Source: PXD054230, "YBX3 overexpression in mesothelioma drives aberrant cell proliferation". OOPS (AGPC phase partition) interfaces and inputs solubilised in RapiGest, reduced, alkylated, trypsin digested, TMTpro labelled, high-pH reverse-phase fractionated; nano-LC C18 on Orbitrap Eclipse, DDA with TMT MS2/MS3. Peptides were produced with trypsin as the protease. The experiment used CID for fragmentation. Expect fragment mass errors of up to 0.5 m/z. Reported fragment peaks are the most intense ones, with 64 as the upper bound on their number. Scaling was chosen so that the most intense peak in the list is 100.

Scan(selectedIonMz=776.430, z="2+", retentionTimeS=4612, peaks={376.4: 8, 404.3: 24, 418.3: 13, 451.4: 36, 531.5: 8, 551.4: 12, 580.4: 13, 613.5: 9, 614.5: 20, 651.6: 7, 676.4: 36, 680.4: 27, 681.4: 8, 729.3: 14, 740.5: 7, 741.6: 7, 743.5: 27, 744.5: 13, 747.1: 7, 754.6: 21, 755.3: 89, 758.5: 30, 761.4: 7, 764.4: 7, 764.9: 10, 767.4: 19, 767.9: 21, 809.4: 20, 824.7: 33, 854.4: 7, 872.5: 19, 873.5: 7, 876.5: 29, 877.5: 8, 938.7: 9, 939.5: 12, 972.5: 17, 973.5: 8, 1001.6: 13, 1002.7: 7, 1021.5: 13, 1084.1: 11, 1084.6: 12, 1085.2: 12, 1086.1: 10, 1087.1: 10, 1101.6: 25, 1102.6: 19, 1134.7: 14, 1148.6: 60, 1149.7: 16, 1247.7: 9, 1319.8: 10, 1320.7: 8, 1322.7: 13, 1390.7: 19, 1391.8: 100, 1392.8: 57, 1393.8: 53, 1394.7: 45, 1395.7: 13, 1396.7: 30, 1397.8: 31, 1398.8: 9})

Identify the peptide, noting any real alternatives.
[+304.2071]-VFEEYEK[+304.2071]
ID confidence: 0.99

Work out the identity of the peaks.
a1 (376.4); b1 (404.3); y1 (451.4); b2 (551.4); y2 (580.4); b3 (680.4); b3 13C (681.4); y3 (743.5); y3 13C (744.5); p-H2O^2 (767.4); b4 (809.4); y4-H2O (854.4); y4 (872.5); y4 13C (873.5); b5 (972.5); b5 13C (973.5); y5 (1001.6); y5 13C (1002.7); b6 (1101.6); b6 13C (1102.6); y6 (1148.6); y6 13C (1149.7)

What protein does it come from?
Annexin A8 (ANXA8, P13928), residues 216 to 222; the same sequence is also encoded elsewhere (other genes: 1).

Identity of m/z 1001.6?
mz=1001.6; ion=y5; description=the last 5 residues (EEYEK), charge 1+

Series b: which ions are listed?
b1, b2, b3, b4, b5 and b6.